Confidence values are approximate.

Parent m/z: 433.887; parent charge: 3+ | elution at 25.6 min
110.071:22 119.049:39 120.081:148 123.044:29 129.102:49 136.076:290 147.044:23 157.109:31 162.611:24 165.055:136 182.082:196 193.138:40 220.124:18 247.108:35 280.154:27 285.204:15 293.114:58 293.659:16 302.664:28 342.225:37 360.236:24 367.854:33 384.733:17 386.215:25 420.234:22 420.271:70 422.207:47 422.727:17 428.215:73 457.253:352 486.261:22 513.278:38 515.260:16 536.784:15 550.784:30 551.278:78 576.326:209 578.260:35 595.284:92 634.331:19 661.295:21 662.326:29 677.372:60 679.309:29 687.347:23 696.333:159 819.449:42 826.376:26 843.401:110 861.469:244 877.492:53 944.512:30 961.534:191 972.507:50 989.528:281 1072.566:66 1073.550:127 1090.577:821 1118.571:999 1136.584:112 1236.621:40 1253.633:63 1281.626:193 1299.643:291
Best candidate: RKGDFTRQEY
Estimated confidence: 99%
Molecular formula: C56H86N18O18; Intensity explained: 74%; Backbone bonds with an ion: 8 of 9; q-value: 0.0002; Source protein: Calmodulin-regulated spectrin-associated protein 3 (CAMSAP3, Q9P1Y5); Organism: Homo sapiens; Measured neutral mass: 1298.639 Da; Order not fixed by the main ion series: R1-K2
Matched peaks:
110.071 22 unknown
119.049 39 unknown
120.081 148 immonium F
123.044 29 unknown
129.102 49 unknown
136.076 290 immonium Y
147.044 23 unknown
157.109 31 unknown
162.611 24 b3-18^2
165.055 136 unknown
182.082 196 y1
193.138 40 unknown
220.124 18 b4-18^2
247.108 35 unknown
280.154 27 unknown
285.204 15 b2
293.114 58 y2-18
293.659 16 b5-18^2
302.664 28 b5^2
342.225 37 b3
360.236 24 unknown
367.854 33 unknown
384.733 17 unknown
386.215 25 internal TRQ
420.234 22 unknown
420.271 70 unknown
422.207 47 y6^2
422.727 17 b7-17^2
428.215 73 prec-17^3
457.253 352 b4
486.261 22 b8-18^2
513.278 38 unknown
515.260 16 internal TRQE
536.784 15 unknown
550.784 30 b9-18^2
551.278 78 b9-17^2
576.326 209 unknown
578.260 35 y4-17
595.284 92 y4
634.331 19 unknown
661.295 21 unknown
662.326 29 unknown
677.372 60 unknown
679.309 29 y5-17
687.347 23 unknown
696.333 159 y5
819.449 42 unknown
826.376 26 y6-17
843.401 110 y6
861.469 244 b7
877.492 53 unknown
944.512 30 unknown
961.534 191 a8
972.507 50 b8-17
989.528 281 b8
1072.566 66 unknown
1073.550 127 unknown
1090.577 821 a9
1118.571 999 b9
1136.584 112 unknown
1236.621 40 unknown
1253.633 63 unknown
1281.626 193 unknown
1299.643 291 prec

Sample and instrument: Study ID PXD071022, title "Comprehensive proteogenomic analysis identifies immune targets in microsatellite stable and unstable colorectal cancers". The sample material stems from Homo sapiens. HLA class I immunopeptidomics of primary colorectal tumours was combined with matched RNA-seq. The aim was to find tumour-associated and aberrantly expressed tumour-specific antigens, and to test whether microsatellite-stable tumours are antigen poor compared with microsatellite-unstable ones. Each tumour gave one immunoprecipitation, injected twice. Conditions of this sample: material: primary tumor tissue (colon); clinical group: colorectal adenocarcinoma; extract: HLA class I peptides (W6/32 immunoprecipitation). There was no protease digestion in this experiment. The spectra were recorded on Orbitrap Ascend.